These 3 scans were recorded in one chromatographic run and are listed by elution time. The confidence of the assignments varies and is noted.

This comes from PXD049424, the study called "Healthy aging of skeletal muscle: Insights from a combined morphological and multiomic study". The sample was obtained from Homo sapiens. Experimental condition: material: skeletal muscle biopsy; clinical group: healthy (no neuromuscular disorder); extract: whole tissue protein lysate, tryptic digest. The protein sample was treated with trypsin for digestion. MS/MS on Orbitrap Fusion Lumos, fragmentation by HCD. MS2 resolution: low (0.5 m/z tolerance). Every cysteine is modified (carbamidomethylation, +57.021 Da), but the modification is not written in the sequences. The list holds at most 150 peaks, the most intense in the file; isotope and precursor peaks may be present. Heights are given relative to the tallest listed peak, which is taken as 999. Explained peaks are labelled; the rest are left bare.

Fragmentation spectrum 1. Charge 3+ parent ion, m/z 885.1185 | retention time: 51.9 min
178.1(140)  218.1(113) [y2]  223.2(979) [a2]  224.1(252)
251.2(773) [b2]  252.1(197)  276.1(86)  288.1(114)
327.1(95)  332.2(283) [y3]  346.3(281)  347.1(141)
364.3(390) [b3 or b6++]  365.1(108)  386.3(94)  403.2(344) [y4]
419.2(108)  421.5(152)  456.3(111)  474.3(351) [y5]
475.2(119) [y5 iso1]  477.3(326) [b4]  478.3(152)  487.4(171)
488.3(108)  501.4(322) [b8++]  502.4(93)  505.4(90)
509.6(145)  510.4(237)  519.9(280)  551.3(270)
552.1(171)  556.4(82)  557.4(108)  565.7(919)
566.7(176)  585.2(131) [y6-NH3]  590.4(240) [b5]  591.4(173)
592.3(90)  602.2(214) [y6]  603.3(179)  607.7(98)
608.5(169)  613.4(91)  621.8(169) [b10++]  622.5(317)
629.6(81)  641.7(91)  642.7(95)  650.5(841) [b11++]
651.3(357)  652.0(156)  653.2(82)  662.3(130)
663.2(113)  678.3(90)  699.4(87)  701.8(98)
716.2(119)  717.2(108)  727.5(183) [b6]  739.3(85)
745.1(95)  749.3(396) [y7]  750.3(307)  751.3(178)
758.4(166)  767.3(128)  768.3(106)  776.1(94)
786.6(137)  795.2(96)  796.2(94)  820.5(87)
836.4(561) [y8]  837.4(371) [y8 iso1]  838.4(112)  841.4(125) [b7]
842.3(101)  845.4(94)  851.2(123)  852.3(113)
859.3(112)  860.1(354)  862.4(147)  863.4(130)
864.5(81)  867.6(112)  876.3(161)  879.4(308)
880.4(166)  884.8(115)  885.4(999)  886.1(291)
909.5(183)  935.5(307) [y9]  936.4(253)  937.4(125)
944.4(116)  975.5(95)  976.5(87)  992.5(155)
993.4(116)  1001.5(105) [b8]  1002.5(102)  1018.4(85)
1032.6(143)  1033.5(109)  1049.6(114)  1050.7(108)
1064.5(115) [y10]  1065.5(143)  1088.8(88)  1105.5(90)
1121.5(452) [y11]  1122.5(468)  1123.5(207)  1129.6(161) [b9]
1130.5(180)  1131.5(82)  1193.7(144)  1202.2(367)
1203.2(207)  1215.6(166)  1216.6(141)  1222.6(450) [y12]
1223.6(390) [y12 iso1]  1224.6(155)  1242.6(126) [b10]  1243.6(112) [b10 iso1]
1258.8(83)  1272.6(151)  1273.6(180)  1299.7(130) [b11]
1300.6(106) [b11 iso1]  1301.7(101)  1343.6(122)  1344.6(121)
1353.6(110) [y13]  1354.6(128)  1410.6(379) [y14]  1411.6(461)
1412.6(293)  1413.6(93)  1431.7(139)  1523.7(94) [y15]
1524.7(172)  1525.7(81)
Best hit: HILILHNCQLGMTGEVSFQAANAK via the M+1 peak
Reliability: moderate
Alternative assignments: HILILHNCQ(+0.98)LGMTGEVSFQAANAK (very low)
A deamidated peptide is hard to tell from a heavier isotope of the unmodified one.

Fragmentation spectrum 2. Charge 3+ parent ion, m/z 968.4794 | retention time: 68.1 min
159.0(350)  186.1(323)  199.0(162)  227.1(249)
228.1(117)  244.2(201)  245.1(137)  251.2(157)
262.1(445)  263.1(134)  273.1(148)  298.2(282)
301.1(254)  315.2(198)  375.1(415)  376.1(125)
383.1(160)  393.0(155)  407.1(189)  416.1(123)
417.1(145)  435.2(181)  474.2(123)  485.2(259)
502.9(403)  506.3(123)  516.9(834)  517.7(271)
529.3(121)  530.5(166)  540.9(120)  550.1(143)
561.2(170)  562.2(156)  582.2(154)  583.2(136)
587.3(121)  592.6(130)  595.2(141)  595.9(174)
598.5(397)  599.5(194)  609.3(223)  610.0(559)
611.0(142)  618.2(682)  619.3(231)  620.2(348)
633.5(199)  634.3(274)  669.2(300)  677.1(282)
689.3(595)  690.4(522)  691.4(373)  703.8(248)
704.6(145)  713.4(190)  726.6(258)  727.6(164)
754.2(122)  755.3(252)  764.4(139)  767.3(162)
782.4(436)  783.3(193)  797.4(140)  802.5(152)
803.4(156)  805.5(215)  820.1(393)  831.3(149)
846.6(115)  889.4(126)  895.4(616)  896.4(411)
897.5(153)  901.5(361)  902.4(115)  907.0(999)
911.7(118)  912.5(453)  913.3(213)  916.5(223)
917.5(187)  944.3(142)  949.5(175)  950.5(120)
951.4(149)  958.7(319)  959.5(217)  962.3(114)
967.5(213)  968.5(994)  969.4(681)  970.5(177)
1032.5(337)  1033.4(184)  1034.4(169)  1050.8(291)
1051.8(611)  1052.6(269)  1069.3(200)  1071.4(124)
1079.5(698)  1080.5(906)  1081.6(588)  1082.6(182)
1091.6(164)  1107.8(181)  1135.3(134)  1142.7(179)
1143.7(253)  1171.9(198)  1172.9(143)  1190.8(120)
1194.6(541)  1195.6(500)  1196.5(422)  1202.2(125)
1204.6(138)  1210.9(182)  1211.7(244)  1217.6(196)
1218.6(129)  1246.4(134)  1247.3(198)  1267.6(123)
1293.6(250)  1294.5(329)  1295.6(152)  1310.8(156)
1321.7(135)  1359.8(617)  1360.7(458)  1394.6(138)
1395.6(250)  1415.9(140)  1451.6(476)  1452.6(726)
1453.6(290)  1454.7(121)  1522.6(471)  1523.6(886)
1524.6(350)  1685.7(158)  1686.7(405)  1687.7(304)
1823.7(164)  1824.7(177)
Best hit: not identified

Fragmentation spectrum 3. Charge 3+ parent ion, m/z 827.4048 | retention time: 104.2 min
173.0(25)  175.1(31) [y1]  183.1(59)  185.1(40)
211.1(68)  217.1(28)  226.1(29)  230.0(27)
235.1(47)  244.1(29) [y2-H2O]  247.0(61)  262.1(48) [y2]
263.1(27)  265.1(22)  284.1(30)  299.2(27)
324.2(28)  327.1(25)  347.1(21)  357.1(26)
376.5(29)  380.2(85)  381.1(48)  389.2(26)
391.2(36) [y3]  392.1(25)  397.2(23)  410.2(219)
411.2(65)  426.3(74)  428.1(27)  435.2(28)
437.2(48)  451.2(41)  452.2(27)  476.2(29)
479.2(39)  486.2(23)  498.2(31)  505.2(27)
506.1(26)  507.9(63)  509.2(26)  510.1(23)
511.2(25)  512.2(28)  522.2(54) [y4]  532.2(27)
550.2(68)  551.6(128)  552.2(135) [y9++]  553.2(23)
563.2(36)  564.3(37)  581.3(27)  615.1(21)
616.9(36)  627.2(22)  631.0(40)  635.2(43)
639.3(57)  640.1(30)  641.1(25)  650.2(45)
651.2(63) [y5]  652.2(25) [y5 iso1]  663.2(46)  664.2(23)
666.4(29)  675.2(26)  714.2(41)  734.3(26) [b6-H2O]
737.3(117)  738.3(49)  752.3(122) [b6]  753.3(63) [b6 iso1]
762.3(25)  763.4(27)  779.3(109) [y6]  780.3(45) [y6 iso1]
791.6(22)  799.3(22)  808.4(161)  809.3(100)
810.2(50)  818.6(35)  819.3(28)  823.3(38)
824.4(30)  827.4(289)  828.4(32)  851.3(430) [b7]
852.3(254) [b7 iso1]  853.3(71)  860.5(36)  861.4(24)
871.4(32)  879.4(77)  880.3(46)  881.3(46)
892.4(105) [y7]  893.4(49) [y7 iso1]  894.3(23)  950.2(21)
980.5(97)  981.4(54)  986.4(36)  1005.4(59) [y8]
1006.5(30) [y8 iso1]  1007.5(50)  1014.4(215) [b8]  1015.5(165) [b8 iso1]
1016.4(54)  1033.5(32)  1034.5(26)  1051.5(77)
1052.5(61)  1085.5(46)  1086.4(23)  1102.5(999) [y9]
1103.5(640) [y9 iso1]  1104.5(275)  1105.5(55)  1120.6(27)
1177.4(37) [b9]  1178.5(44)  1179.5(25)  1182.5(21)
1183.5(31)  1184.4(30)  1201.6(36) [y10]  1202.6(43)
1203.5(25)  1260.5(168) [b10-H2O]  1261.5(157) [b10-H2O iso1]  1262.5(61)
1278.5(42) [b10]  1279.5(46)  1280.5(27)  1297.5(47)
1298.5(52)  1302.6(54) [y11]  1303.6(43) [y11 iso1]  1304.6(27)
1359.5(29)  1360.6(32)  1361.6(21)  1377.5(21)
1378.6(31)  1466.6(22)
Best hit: HGWEELVYYTVPLIQEMESR via the M+1 peak
Reliability: high
Alternative assignments: none close